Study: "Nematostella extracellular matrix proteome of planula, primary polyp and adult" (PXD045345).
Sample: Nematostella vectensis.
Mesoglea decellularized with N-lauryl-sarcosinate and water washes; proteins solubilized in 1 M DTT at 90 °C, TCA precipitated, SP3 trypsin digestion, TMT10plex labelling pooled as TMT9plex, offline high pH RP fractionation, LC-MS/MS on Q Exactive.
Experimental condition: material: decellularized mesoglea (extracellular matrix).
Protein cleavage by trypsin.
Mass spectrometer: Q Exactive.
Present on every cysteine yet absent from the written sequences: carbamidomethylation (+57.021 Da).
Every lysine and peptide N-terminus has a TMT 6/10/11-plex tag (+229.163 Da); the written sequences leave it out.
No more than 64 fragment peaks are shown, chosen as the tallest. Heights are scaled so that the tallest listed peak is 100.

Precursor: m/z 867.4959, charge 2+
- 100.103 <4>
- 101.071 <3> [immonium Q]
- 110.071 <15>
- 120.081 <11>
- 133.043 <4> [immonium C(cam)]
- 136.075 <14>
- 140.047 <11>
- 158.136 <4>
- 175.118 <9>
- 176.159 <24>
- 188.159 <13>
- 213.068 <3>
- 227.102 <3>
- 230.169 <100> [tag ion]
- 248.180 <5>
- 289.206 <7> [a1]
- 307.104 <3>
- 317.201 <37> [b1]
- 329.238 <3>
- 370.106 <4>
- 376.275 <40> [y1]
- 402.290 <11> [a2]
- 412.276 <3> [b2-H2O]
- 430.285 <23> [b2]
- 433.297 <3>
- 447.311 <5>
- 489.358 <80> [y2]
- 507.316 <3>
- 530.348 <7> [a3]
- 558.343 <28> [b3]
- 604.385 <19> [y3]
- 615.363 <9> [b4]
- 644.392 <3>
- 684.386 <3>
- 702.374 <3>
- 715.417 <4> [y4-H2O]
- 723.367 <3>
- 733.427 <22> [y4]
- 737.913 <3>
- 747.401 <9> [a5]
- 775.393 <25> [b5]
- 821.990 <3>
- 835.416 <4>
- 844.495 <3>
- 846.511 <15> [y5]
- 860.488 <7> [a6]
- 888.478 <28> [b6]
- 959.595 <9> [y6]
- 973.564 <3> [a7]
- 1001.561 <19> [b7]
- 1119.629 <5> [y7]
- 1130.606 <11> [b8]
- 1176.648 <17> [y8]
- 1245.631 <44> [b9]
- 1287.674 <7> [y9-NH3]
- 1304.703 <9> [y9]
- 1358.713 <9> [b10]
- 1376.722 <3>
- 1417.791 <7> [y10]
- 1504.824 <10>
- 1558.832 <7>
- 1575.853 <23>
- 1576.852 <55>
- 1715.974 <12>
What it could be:
1) SLQGCLIEDLK: 99%
Mods: only the fixed ones
Chemical formula: C70[13C]8H134N16[15N]2O23S
Intensity explained: 70%
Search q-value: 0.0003
Organism: Nematostella vectensis
Measured neutral mass: 1732.977 Da